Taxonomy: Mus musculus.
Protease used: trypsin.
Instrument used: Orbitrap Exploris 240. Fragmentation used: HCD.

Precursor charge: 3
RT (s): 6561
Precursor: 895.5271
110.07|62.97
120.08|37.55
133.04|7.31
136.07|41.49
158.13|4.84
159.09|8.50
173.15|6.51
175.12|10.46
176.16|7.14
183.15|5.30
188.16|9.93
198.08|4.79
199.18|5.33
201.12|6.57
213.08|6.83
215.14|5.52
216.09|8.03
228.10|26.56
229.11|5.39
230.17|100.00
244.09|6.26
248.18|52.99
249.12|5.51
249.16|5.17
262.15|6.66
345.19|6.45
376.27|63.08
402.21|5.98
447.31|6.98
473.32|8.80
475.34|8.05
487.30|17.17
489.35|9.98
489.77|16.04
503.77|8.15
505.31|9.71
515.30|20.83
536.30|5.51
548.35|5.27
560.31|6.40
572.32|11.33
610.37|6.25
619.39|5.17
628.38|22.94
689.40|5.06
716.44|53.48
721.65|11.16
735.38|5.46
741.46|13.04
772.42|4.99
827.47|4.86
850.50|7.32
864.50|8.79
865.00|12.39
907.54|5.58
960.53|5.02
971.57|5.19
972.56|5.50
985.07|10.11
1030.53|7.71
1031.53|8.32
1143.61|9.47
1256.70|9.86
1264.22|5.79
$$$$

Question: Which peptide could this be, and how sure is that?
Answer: [TMT6plex]-DGIILC[Carbamidomethyl]ELINK[TMT6plex]LQPGSVK[TMT6plex] (99%)

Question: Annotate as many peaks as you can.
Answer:
230.17 intact tag
376.27 y1
716.44 y5
628.38 b4
515.30 b3
487.30 a3
741.46 b5
865.00 b11 2+ isotope
985.07 b13 2+
1256.70 b9
1143.61 b8
864.50 b11 2+
1031.53 b7 isotope
475.34 y2
1030.53 b7
133.04 Imm-C(cam)
345.19 b1
610.37 b4-H2O
402.21 b2
972.56 y13 2+
619.39 y4
827.47 y6-NH3

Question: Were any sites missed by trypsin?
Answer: Count: 1. Location: after K11.